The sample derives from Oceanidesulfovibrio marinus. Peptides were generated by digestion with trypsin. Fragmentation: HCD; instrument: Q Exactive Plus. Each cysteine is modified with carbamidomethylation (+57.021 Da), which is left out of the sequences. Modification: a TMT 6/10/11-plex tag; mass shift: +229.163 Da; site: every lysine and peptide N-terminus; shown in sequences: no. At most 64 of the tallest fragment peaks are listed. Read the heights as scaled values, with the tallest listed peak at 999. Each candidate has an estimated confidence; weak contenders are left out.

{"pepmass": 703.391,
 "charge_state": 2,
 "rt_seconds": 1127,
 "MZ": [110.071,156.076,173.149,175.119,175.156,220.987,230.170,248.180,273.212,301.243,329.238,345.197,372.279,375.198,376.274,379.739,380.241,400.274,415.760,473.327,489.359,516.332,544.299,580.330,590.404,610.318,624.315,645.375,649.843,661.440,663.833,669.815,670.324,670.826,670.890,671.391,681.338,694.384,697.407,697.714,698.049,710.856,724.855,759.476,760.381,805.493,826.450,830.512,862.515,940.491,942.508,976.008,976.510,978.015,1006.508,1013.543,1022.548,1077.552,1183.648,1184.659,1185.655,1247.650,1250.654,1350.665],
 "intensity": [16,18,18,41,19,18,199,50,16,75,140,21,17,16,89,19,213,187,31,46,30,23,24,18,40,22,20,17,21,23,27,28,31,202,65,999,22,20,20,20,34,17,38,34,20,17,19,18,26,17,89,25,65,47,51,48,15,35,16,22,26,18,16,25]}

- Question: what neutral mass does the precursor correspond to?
  Taking the proton mass 1.00728 off the m/z and then multiplying by 2 gives 1404.767 Da.

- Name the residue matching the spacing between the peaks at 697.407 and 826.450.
  They sit 129.043 apart, and that matches glutamate (E) (residue mass 129.043).

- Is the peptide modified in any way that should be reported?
  Yes, this peptide carries oxidation on M8.

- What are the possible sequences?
  VAPAEEGM[+15.9949]K
Conf.: 99%

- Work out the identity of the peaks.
  376.274 (y1) | 580.330 (y3) | 1006.508 (y7) | 1077.552 (y8) | 329.238 (b1) | 400.274 (b2) | 697.407 (b5) | 826.450 (b6) | 516.332 (y3-CH4SO) | 645.375 (y4-CH4SO) | 942.508 (y7-CH4SO) | 1013.543 (y8-CH4SO) | 301.243 (a1) | 372.279 (a2) | 671.391 (parent-CH4SO++) | 694.384 (parent-H2O++) | 230.170 (cleaved tag)

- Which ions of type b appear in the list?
  b1, b2, b5 and b6.

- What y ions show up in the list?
  y1, y3, y7 and y8.